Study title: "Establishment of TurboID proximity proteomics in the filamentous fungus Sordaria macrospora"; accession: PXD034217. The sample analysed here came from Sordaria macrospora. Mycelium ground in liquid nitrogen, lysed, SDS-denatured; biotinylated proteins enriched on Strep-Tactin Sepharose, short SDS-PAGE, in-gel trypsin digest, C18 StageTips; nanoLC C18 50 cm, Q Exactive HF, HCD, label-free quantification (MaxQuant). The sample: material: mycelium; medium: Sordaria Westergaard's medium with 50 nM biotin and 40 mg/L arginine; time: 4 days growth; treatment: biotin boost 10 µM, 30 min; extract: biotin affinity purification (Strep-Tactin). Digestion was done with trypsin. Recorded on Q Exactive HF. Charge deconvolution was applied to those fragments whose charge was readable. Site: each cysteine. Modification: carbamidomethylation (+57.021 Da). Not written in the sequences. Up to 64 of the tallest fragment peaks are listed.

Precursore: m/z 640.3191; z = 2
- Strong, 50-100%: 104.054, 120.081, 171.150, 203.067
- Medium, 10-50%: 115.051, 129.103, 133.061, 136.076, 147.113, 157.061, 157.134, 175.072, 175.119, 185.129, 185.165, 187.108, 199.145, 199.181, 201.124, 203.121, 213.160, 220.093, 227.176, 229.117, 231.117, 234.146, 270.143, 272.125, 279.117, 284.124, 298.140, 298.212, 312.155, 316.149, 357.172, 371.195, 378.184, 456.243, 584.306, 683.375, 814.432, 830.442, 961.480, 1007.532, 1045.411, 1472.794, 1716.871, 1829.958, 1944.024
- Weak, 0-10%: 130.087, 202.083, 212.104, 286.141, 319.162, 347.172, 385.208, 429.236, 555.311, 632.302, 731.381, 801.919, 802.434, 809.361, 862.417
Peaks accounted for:
133.061,y1
220.093,y2
319.162,y3
199.145,b2
371.195,b4
555.311,b6
683.375,b7
830.442,b8
961.480,b9
115.051,y1-H2O
202.083,y2-H2O
203.067,y2-NH3
171.150,a2
272.125,internal-VGD
286.141,internal-GDL
347.172,internal-AQF
378.184,internal-FMV
385.208,internal-VGDL
104.054,M immonium
120.081,F immonium
Proposed sequence: VVGDLAQFMVSN (0.99)
Bonds covered: 8 of 11
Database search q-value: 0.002
From protein: Pyruvate carboxylase (SMACR_05967, A0A8S8ZUM7)
Position in protein: 883-894
Observed mass: 1278.624 Da